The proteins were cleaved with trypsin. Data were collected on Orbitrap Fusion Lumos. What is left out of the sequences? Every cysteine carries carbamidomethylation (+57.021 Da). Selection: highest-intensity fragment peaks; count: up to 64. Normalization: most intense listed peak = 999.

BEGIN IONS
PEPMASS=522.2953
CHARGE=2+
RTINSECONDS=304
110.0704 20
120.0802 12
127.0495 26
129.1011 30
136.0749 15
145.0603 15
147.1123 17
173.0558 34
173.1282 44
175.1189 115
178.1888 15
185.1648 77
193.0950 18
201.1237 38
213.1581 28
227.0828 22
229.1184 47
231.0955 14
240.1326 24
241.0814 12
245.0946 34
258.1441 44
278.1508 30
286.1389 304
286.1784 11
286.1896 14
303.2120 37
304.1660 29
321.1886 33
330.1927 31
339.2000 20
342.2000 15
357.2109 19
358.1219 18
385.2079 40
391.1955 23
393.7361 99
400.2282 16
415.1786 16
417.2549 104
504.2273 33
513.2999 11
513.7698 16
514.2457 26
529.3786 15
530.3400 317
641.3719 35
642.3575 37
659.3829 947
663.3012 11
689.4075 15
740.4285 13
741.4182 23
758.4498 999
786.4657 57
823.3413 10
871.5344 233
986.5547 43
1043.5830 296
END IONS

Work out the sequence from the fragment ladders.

For the precursor at m/z 522.2953 in charge state 2+, the neutral mass is 1042.576 Da.

Stepping through the y ions from the C-terminus, beginning from water plus a proton (19.018):
y1 175.1189: +156.1011 = R
y2 303.2120: +128.0931 = K
y3 417.2549: +114.0429 = N
y4 530.3400: +113.0851 = L/I
y5 659.3829: +129.0429 = E
y6 758.4498: +99.0669 = V
y7 871.5344: +113.0846 = L/I
y8 986.5547: +115.0203 = D
Gap between the last y ion and the whole peptide (MH+): 57.03 = G

Beginning at a proton (1.007), read the b ions from the N-terminus:
b2 173.0558: +172.0485 = a mass that would fit D + G
b3 286.1389: +113.0831 = L/I
b4 385.2079: +99.0690 = V
b5 514.2457: +129.0378 = E

Match = GDIVELNKR, mass (calc.) = 1042.577 Da. The steps do not tell L from I, so the letters chosen there are not shown by the ladders.

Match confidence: very high
What each peak is: y1+ (175.1189), y2+ (303.2120), y3+ (417.2549), y4+ (530.3400), y5+ (659.3829), y5++ (330.1927), y6+ (758.4498), y7+ (871.5344), y8+ (986.5547), b2+ (173.0558), b3+ (286.1389), b4+ (385.2079), b5+ (514.2457), y2-NH3+ (286.1896), y3-NH3+ (400.2282), y5-H2O+ (641.3719), y5-NH3+ (642.3575), y5-H2O++ (321.1886), y6-NH3+ (741.4182), a2+ (145.0603), a3+ (258.1441), a4+ (357.2109), precursor+ (1043.5830), int. IV-CO (185.1648), int. DI-CO (201.1237), int. IV (213.1581), int. DI (229.1184), int. IVE (342.2000)